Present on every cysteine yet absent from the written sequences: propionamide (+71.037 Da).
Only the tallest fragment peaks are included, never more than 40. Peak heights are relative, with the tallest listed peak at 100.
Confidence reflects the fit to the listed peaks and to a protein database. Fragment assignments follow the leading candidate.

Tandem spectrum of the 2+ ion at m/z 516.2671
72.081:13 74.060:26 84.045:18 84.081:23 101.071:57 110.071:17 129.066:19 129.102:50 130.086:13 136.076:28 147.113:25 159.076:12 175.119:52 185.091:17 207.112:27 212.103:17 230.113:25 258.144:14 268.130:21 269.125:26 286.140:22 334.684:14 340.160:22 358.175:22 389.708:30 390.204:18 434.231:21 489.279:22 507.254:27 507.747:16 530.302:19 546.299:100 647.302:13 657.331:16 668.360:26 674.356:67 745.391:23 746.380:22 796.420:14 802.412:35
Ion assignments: 175.12 = y1, 489.28 = y5, 546.30 = y6, 674.36 = y7, 745.39 = y8, 802.41 = y9, 129.07 = b2, 230.11 = b3, 358.18 = b5, 657.33 = y7-NH3, 212.10 = b3-H2O, 269.13 = b4-H2O, 340.16 = b5-H2O, 101.07 = a2, 507.25 = precursor-H2O(2+), 507.75 = precursor-NH3(2+), 159.08 = int TG, 258.14 = int SVA, 72.08 = imm. V, 74.06 = imm. T, 84.05 = imm. Q-NH3
Leading candidate: GATGAQGGSVAR (0.99)
Share of listed intensity explained: 60%; Termini: one end was not made by the enzyme

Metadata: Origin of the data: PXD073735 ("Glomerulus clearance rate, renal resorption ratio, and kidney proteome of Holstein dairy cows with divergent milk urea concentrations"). The material is from Bos taurus. Sample conditions: strain: German Holstein; material: kidney cortex and medulla; medium: total mixed ration, 15% crude protein. Proteins were subjected to digestion with trypsin. Spectra were acquired on Q Exactive HF.